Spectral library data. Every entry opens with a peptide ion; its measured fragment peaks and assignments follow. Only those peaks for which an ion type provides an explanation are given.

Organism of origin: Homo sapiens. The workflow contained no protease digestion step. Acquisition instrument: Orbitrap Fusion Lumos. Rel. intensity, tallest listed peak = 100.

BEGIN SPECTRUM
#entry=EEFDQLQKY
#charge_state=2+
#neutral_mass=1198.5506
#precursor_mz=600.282
idx,m/e,Int. [%],label
1,120.0806,51.6,imm(F)
2,136.0756,30.6,imm(Y)
3,182.0808,35.2,y1+
4,231.0971,34.6,a2+
5,241.0816,26.0,b2-H2O+
6,259.0914,19.9,b2+
7,310.1753,64.7,y2+
8,388.1487,12.4,b3-H2O+
9,421.2067,17.0,y3-NH3+
10,438.2330,19.1,y3+
11,503.1765,16.1,b4-H2O+
12,551.3170,29.9,y4+
13,631.2342,17.1,b5-H2O+
14,662.3538,23.5,y5-NH3+
15,744.3164,18.0,b6-H2O+
16,777.3732,13.0,y6-NH3+
17,794.4019,36.7,y6+
18,924.4442,15.9,y7-NH3+
19,941.4659,100.0,y7+
END SPECTRUM
Posterior probability: 0.99